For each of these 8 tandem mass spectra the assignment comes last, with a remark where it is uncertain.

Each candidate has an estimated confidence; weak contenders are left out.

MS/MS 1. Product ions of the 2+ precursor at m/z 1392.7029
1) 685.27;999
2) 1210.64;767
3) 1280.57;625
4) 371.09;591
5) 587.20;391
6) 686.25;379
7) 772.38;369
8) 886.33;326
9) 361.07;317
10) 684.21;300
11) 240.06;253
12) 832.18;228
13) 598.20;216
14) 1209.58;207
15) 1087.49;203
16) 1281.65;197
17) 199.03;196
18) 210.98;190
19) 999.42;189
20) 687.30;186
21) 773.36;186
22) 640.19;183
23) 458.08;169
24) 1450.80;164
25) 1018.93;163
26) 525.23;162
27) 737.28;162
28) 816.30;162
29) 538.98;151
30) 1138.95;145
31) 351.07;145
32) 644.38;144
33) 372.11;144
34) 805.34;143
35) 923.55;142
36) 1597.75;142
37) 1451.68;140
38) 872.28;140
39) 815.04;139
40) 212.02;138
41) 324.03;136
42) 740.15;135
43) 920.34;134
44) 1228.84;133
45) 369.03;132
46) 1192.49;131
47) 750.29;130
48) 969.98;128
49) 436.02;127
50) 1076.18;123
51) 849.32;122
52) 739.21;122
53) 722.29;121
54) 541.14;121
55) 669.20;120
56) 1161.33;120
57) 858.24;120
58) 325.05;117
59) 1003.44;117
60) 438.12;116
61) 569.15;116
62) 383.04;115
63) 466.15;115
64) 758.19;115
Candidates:
#1 EQEDPTGDSEVFGIAPLLNSPNITIK, 90%
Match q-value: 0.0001 | Observed mass: 2783.391 Da
What each peak is: y3 361.07; b3-H2O 369.03; y6 685.27; y6 isotope 686.25; b7-H2O 739.21; b7-NH3 740.15; y7 772.38; y7 isotope 773.36; b8 872.28; y8 886.33; y9 999.42; y11-NH3 1192.49; y11 1209.58; y12 1280.57; y12 isotope 1281.65; y14 1450.80; y14 isotope 1451.68; y15 1597.75

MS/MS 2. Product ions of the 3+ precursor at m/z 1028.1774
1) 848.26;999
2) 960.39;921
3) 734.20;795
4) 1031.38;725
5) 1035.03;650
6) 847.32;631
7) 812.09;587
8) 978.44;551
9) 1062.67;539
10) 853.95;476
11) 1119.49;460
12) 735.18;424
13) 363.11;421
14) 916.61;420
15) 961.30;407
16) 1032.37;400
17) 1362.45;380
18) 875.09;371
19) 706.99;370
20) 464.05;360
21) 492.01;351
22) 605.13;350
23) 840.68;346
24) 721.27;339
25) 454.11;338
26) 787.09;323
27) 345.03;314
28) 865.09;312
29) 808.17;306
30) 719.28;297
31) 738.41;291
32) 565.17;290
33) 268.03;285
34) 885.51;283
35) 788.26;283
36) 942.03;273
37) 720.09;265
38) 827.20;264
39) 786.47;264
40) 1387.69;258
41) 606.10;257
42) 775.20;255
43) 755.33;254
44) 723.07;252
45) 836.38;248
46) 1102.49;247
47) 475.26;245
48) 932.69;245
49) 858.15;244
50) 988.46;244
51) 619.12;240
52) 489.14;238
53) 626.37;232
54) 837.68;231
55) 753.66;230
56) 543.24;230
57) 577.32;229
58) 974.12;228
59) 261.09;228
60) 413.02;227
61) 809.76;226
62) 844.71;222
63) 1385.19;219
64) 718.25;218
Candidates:
#1 [-17.0265]-QQDHLELIASENFTSPAVMAAQGSVLTNK, 90%
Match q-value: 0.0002 | Observed mass: 3081.510 Da
What each peak is: y2 261.09; y4 475.26; b4 492.01; b5 605.13; y7 718.25; b6 734.20; b6 isotope 735.18; b7 847.32; b17++ 932.69; b8 960.39; b8 isotope 961.30; y10 988.46; b9 1031.38; b9 isotope 1032.37; y11-NH3 1102.49; y11 1119.49

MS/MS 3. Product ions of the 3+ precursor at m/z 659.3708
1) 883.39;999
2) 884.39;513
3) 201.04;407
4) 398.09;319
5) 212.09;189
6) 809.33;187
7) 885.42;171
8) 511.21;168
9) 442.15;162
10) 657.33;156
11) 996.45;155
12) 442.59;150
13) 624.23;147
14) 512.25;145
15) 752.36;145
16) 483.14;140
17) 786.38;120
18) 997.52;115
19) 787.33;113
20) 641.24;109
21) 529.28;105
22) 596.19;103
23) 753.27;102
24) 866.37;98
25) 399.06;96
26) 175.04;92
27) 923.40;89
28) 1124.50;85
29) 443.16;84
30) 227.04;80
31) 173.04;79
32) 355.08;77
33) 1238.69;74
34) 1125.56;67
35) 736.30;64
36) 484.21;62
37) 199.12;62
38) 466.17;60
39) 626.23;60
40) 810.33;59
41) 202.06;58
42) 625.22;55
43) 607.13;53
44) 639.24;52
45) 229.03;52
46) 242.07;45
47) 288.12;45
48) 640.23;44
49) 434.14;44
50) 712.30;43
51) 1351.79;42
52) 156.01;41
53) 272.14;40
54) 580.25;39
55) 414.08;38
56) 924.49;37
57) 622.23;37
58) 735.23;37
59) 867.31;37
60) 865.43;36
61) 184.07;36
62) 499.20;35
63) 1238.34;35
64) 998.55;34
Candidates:
#1 DIPNWILQLPEQQLIR, 99%
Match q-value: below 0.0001 | Observed mass: 1975.091 Da
What each peak is: y1 175.04; a2 201.04; b2 229.03; y2 288.12; y7++ 442.15; y8++ 499.20; y4-H2O 511.21; y4 529.28; b10++ 596.19; b5 626.23; y5-H2O 639.24; y5 657.33; y6 786.38; y7-NH3 866.37; y7-NH3 isotope 867.31; y7 883.39; y7 isotope 884.39; y8 996.45; y8 isotope 997.52; y9 1124.50; y9 isotope 1125.56

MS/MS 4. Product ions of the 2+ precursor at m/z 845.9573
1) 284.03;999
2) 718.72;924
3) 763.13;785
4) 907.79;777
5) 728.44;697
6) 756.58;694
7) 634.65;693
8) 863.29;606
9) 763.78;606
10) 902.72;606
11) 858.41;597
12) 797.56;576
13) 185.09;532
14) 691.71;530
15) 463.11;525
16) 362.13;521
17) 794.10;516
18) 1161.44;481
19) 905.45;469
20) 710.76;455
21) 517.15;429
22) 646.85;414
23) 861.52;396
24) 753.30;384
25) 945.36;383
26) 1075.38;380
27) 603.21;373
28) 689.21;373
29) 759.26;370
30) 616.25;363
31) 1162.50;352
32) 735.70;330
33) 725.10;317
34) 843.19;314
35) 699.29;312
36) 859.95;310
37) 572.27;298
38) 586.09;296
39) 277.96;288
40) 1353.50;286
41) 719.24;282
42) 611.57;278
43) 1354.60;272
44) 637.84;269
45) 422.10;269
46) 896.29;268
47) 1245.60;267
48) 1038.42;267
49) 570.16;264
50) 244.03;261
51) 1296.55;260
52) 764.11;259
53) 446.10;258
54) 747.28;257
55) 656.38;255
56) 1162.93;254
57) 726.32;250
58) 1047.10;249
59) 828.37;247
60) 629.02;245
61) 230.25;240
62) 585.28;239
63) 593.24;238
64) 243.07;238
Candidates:
#1 IAVVM[+15.9949]SEVSGVQISQK, 90%
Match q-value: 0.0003 | Observed mass: 1689.900 Da
What each peak is: b2 185.09; b3 284.03; y3 362.13; y11-H2O++ 572.27; y5-H2O 585.28; y5-NH3 586.09; y5 603.21; y7 759.26; y8-H2O 828.37; y9 945.36; y11 1161.44; y11 isotope 1162.50

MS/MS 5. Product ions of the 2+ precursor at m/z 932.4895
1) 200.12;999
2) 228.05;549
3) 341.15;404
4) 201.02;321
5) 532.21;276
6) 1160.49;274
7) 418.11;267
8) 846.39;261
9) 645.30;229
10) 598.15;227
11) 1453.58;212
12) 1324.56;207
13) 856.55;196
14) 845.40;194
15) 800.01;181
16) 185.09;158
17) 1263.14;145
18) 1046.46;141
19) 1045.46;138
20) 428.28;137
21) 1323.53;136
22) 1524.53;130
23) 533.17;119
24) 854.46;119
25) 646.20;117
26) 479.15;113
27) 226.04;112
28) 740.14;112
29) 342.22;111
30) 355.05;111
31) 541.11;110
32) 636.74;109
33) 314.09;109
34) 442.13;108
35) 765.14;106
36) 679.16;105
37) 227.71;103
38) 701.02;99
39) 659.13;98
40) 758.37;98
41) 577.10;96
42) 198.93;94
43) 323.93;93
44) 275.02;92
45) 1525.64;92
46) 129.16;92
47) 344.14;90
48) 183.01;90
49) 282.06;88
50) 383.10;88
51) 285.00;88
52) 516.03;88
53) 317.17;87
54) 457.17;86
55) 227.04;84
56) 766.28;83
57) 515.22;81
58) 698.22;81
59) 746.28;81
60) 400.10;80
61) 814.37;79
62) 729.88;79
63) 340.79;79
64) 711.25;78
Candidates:
#1 NILAEYDAESLLNTGIK, 99%
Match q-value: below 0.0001 | Observed mass: 1862.964 Da
What each peak is: a2 200.12; b2 228.05; y3 317.17; b3 341.15; y4-H2O 400.10; y4 418.11; y5-NH3 515.22; y5 532.21; y5 isotope 533.17; b5 541.11; y6 645.30; y6 isotope 646.20; y7 758.37; y8 845.40; y10 1045.46; y11 1160.49; y12 1323.53

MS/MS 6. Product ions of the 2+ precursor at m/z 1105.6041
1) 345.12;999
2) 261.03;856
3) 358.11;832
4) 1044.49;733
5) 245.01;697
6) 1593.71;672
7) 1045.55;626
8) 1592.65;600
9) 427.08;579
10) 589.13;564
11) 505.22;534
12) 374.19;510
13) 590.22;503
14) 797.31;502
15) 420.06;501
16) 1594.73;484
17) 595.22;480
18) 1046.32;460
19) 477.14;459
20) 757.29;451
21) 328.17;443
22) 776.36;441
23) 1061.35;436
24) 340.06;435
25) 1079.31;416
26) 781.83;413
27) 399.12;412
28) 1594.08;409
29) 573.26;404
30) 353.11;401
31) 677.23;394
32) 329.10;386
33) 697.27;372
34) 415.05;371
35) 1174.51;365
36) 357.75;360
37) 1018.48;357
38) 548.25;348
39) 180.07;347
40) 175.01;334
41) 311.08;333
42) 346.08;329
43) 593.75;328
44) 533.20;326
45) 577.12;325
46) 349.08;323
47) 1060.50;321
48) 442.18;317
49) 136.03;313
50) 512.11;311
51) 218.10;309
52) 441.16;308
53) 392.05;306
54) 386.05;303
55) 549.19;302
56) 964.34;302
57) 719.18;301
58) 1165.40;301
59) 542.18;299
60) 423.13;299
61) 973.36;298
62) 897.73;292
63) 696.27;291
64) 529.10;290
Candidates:
#1 LM[+15.9949]LMIPGPTPVPETALLAMAK, 70%
#2 LMLM[+15.9949]IPGPTPVPETALLAMAK, 20%
The peaks do not settle the modification site.
Observed mass: 2209.194 Da
What each peak is (first sequence): y2 218.10; b2 261.03; y3 349.08; b3 374.19; y4 420.06; b4 505.22; y5 533.20; b6-H2O 697.27; y10 1044.49; y16 1592.65; y16 isotope 1593.71

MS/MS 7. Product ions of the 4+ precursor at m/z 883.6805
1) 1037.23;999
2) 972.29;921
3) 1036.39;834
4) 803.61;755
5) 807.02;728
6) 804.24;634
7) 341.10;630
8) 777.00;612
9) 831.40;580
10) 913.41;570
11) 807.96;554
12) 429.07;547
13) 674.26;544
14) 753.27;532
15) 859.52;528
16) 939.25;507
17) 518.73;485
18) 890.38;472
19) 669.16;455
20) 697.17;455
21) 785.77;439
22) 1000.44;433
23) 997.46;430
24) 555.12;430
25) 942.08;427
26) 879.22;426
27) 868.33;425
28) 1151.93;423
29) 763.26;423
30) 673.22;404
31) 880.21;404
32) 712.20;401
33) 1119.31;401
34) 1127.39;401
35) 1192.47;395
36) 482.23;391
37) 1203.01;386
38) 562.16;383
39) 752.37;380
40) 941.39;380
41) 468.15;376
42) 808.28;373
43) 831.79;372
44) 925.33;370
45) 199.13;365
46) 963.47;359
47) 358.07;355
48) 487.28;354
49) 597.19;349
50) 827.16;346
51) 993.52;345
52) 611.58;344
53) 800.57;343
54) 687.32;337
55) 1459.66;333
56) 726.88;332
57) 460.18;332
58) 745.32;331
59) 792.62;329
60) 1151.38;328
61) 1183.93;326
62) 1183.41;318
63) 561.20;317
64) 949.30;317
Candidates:
#1 GC[+57.0215]LHPDM[+15.9949]PNLAFVGFVRPTIGSIPAMAEM[+15.9949]QSR, 75%
#2 GC[+57.0215]LHPDM[+15.9949]PNLAFVGFVRPTIGSIPAM[+15.9949]AEMQSR, 15%
The peaks do not settle the modification site.
Observed mass: 3530.693 Da
What each peak is (first sequence): b4 468.15; y7 868.33; parent-H2O++++ 879.22; y8 939.25; y9 1036.39; b10 1151.38; b22++ 1192.47

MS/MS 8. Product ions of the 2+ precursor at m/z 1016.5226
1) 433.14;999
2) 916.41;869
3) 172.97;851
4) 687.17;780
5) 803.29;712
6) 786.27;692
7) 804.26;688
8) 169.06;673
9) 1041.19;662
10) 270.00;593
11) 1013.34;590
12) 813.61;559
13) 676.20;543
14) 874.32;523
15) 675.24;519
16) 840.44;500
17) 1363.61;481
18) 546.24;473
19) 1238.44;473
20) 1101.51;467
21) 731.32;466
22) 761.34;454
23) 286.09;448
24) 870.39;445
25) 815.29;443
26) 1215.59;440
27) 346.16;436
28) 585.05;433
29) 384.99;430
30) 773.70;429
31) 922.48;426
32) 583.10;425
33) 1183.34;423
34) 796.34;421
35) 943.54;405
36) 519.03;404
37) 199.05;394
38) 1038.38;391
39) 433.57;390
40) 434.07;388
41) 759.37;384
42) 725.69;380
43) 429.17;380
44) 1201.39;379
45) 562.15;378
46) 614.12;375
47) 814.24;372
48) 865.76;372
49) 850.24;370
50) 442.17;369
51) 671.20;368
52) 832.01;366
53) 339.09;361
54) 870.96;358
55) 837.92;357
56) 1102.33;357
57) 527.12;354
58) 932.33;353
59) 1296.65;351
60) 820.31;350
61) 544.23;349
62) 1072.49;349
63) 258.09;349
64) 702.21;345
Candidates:
#1 TALPATDFNNALQEISAQK, 99%
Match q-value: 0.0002 | Observed mass: 2031.031 Da
What each peak is: b2 172.97; a3 258.09; b3 286.09; y3 346.16; y4 433.14; y5 546.24; y6 675.24; y7 803.29; y8 916.41; y10 1101.51; y10 isotope 1102.33; y11 1215.59

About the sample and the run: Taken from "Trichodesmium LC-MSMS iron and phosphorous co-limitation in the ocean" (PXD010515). Organism: Trichodesmium erythraeum IMS101. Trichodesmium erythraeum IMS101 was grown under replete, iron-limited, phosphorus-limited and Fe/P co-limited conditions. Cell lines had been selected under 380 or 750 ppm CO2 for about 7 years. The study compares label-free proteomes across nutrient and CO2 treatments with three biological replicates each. Proteins extracted, embedded in polyacrylamide tube gel, reduced, alkylated, trypsin digested, peptides extracted; label-free LC-MS/MS on Orbitrap Fusion. Recorded for this sample: strain: IMS101. Peptides were produced with trypsin as the protease. Spectrometer: Orbitrap Fusion. MS2 resolution: low (0.5 m/z tolerance).